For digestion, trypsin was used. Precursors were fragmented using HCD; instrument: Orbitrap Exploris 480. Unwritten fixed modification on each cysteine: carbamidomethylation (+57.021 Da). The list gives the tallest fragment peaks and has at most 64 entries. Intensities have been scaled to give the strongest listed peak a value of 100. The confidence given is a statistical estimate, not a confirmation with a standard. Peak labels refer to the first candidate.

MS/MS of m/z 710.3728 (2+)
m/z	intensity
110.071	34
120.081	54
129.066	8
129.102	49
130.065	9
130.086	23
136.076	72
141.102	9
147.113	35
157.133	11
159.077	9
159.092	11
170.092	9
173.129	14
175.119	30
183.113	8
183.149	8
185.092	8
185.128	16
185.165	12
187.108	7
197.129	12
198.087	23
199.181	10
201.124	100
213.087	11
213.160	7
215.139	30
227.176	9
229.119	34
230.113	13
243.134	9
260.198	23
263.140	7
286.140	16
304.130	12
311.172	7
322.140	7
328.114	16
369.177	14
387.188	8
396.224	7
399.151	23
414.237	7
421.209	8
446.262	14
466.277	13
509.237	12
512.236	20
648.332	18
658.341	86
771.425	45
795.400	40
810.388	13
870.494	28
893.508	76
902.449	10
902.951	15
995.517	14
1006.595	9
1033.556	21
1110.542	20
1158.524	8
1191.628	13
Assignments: 147.11 y1 | 260.20 y2 | 446.26 y4 | 658.34 y6 | 771.43 y7 | 870.49 y8 | 1033.56 y9 | 1191.63 y11 | 229.12 b2 | 286.14 b3 | 387.19 b4 | 129.10 y1-18 | 130.09 y1-17 | 369.18 b4-18 | 201.12 a2 | 159.08 GT internal | 185.09 PD-28 internal | 185.17 VL-28 internal | 213.09 PD internal | 213.16 VL internal | 263.14 YV internal | 304.13 GTY-18 internal | 322.14 GTY internal | 399.15 PDAD internal | 421.21 GTYV internal | 512.24 PDADL internal | 136.08 imm(Y)
Ranked matches: {"DIGTYVLPDADLK": "99%"}
Modified residues: none; Theoretical neutral mass: 1418.7293 Da; Precursor mass error: +1.2 ppm; Share of listed intensity explained: 53%; Bonds covered: 9 of 12